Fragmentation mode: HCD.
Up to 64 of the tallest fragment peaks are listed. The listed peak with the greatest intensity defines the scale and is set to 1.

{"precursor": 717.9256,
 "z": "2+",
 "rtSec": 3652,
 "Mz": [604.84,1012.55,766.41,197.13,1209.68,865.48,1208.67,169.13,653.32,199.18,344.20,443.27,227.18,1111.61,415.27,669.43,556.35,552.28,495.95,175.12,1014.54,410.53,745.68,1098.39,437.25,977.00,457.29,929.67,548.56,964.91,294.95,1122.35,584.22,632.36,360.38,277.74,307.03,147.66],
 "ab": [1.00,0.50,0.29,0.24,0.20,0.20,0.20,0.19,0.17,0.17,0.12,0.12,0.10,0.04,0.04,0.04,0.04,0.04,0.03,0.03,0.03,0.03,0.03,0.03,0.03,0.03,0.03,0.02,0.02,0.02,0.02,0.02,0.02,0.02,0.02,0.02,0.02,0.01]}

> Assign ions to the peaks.
604.84  y10^2+
1012.55  y8
766.41  y6
197.13  int(PV)
1209.68  y10 iso1
865.48  y7
1208.67  y10
169.13  int(PV-CO)
653.32  y5
199.18  a2
344.20  int(PVF)
443.27  int(PVFV)
227.18  b2
1111.61  y9
669.43  b6
556.35  int(PVFVL)
552.28  y4
175.12  y1
437.25  y3

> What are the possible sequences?
LLPVFVLTDYVR
Certainty: confident